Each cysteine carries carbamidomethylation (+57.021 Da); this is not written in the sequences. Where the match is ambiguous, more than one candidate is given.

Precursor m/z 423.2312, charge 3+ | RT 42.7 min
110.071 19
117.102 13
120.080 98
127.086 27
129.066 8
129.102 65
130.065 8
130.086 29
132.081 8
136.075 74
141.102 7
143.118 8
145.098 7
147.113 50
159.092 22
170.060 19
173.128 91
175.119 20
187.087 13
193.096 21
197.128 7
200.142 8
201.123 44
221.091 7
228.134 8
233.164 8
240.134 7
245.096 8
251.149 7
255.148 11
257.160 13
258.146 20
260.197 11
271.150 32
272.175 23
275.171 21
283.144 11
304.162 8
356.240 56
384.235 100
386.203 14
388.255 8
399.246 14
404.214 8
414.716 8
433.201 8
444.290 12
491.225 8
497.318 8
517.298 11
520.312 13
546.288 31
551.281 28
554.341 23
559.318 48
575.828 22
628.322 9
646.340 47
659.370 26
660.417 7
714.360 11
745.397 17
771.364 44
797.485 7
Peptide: RNIIGYFEQK
Probability: 0.99
Modified residues: none; Elemental formula: C58H90N16O16; Calculated monoisotopic mass: 1266.6721 Da; Mass error: -0.2 ppm; Share of listed intensity explained: 50%; Bonds covered: 8 of 9; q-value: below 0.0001; Observed mass: 1266.672 Da
Peak assignments: y1 (147.11) | y2 (275.17) | y3 (404.21) | y4 (551.28) | y6 (771.36) | b2 (271.15) | b3 (384.24) | b4 (497.32) | b5 (554.34) | y1-H2O (129.10) | y1-NH3 (130.09) | y2-H2O (257.16) | y2-NH3 (258.15) | y3-H2O (386.20) | a3 (356.24) | GY-CO internal (193.10) | GY internal (221.09) | NI internal (228.13) | immonium F (120.08) | immonium Y (136.08)

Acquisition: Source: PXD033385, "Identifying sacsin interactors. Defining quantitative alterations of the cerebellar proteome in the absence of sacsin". Species in the dataset: Homo sapiens and Mus musculus. Conditions of this sample: strain: C57BL/6; material: cerebellum; genotype: Sacs knockout; extract: whole tissue lysate (8 M urea); method: Orbitrap Exploris 480. Digestion was done with trypsin. Method used for fragmentation: HCD.